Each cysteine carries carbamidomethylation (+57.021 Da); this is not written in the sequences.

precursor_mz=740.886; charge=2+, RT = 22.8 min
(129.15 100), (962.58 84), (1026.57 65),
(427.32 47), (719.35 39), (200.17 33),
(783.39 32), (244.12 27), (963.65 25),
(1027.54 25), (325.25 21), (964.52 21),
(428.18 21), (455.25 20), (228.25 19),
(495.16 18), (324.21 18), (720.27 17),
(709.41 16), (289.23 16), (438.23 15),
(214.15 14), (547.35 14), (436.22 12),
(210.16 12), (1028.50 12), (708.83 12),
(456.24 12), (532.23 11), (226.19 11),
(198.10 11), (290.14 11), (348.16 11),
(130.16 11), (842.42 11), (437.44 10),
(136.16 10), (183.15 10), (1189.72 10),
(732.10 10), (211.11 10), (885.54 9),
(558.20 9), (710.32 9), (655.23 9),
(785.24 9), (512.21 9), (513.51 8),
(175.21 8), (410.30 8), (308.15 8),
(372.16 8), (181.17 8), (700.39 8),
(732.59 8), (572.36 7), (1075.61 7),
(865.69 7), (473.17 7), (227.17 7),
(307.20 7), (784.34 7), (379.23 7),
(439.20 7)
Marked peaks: 129.15 [y1-H2O] | 1026.57 [y8] | 427.32 [a4] | 200.17 [a2] | 244.12 [y2] | 1027.54 [y8 iso1] | 325.25 [b3-NH3] | 455.25 [b4] | 228.25 [b2] | 324.21 [b3-H2O] | 438.23 [b4-NH3] | 210.16 [b2-H2O] | 532.23 [y4] | 226.19 [y2-H2O] | 842.42 [y6] | 136.16 [Y immonium] | 732.10 [precursor-H2O 2+] | 372.16 [y3]
Best match: KVNIPSYM(ox)CKPK (confidence 0.99)
Share of listed intensity explained: 43%; Backbone bonds with an ion: 6 of 11; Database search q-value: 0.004; Taxon: Chlamydomonas reinhardtii; Precursor neutral mass: 1479.757 Da; Order not fixed by the main ion series: K1-V2, N3-I4, P5-S6, Y7-M8, P11-K12

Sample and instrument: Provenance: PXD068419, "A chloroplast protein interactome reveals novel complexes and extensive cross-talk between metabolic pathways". The sample was prepared from Chlamydomonas reinhardtii. Cryo-ground cells, digitonin solubilization, anti-FLAG magnetic bead pull-down with 3xFLAG peptide elution, short SDS-PAGE, in-gel trypsin digestion; nanoLC C18 30-min gradient, Orbitrap Fusion Lumos DDA positive mode, HCD ion-trap MS2. Digestion enzyme: trypsin. What were the spectra measured on? Orbitrap Fusion Lumos. Fragment m/z values are accurate only to about 0.5.